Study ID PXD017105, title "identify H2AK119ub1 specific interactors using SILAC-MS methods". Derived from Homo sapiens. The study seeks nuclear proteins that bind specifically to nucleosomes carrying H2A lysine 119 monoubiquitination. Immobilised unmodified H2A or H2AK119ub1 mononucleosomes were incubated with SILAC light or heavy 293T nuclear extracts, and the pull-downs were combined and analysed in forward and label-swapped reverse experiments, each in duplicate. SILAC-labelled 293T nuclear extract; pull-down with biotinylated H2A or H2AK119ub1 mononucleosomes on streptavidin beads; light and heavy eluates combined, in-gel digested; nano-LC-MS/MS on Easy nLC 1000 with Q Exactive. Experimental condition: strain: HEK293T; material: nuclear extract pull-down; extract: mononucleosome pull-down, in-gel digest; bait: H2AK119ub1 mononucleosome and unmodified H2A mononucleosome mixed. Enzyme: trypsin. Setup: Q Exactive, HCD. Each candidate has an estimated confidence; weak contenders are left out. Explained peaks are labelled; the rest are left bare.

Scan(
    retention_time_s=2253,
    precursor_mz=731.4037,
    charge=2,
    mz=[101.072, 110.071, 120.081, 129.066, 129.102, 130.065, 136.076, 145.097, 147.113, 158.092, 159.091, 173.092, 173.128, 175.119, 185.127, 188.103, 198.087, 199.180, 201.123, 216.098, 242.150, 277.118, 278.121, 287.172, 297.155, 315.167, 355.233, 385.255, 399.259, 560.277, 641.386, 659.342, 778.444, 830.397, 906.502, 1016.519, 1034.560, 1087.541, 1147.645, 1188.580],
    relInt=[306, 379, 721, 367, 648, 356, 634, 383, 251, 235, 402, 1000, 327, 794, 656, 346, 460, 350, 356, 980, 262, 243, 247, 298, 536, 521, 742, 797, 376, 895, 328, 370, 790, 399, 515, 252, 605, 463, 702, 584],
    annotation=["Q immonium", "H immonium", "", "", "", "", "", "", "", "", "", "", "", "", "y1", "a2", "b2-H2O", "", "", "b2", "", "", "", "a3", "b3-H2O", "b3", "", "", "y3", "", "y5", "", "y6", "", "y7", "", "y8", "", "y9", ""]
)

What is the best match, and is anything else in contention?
{"NTVLQQHLETLR(+10)": "confident"}

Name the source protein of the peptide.
High mobility group protein 20A (HMG20A, Q9NP66), residues 278 to 289.